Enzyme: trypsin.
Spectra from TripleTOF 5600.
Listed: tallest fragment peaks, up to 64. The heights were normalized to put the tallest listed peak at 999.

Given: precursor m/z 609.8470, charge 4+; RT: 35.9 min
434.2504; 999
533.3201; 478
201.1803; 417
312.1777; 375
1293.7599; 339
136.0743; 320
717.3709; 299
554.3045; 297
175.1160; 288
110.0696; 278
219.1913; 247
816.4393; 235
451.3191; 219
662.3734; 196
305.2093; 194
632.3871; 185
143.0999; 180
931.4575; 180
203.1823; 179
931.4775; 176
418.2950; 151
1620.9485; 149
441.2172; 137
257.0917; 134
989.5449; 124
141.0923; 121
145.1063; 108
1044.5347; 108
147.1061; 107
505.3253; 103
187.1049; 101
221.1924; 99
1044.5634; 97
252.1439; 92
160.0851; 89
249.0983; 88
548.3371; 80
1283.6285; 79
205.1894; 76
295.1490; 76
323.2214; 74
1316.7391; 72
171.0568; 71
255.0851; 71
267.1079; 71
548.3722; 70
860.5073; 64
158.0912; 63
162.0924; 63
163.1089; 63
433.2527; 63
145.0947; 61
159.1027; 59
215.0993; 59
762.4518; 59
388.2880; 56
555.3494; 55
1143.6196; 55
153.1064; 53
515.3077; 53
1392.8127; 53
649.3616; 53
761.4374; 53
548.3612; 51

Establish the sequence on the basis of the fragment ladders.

The precursor at m/z 609.8470, charge 4+, has a neutral mass of 2435.359 Da.

The y ladder begins at 19.018 (water plus a proton) and is read from the C-terminus:
y1 175.1160: +156.0982 = R
y2 312.1777: +137.0617 = H
y3 441.2172: +129.0395 = E
y4 554.3045: +113.0873 = L/I
y5 717.3709: +163.0664 = Y
y6 816.4393: +99.0684 = V
y7 931.4575: +115.0182 = D
y8 1044.5347: +113.0772 = L/I
y9 1143.6196: +99.0849 = V
Last y ion to MH+: 1292.75 = a stretch that the mass alone does not identify

Reading the b ions from the N-terminus, with a proton (1.007) as the start:
b1 434.2504: +433.2431 = E with the terminal +304.21
b2 533.3201: +99.0697 = V
b3 632.3871: +99.0670 = V
b(n) 1293.7599: +661.3728 = a stretch that the mass alone does not identify
b(n) 1392.8127: +99.0528 = V

Result: (+304.21)-EVV[661.3728 Da]VLDVYLEHR, incomplete where a mass is shown. L is written for L/I.

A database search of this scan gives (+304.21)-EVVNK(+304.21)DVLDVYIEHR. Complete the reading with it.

Gap 661.3728 -> NK(+304.21)D (661.370)
Peptide mass: 2435.363 Da (calculated).

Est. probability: 0.99
Fragment annotation: immonium H 110.0696, immonium Y 136.0743, y1-NH3+ 158.0912, y1+ 175.1160, int. EH-H2O 249.0983, int. EH 267.1079, y2-NH3+ 295.1490, intact tag 305.2093, y2+ 312.1777, b1+ 434.2504, y3+ 441.2172, a2+ 505.3253, b2-H2O+ 515.3077, b2+ 533.3201, y4+ 554.3045, b3+ 632.3871, int. NK(+304.21)D 662.3734, y5+ 717.3709, int. VNK(+304.21)D 761.4374, y6+ 816.4393, b10++ 860.5073, y7+ 931.4575, y8+ 1044.5347, y9+ 1143.6196, b6+ 1293.7599, b7+ 1392.8127, b9+ 1620.9485